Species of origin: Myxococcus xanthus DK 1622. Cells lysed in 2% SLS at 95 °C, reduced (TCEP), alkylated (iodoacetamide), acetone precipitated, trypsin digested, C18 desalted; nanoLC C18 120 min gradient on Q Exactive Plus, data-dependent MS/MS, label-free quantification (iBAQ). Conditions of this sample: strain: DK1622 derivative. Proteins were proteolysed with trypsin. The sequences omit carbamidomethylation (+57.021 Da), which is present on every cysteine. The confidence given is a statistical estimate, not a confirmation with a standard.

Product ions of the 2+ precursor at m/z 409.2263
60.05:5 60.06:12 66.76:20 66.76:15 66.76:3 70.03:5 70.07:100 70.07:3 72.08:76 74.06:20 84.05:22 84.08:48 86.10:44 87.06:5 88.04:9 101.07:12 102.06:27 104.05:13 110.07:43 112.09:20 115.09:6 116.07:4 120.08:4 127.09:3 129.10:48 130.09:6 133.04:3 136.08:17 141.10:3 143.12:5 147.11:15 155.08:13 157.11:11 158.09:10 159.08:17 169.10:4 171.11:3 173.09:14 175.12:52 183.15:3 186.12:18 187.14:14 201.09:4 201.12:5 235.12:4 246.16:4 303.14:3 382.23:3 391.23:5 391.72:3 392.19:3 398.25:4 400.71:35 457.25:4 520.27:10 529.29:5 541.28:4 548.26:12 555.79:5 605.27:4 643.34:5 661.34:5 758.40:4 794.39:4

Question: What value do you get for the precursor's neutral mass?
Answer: Take the m/z, subtract 1.00728, multiply what remains by 2, and you get 816.438 Da.

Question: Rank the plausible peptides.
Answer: RLGAMNR (very strong)

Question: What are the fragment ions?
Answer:
m/z 175.12: y1
m/z 86.10: imm(L/I)
m/z 400.71: parent-NH3++
m/z 112.09: imm(R-NH3)
m/z 104.05: imm(M)
m/z 548.26: y5
m/z 157.11: y1-H2O
m/z 158.09: y1-NH3
m/z 643.34: b6
m/z 661.34: y6
m/z 87.06: imm(N)
m/z 529.29: b5
m/z 398.25: b4

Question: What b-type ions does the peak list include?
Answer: b4, b5 and b6.

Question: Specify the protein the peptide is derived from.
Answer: Type II secretion system protein F domain protein (MXAN_4650, Q1D3F7), residues 58 to 64.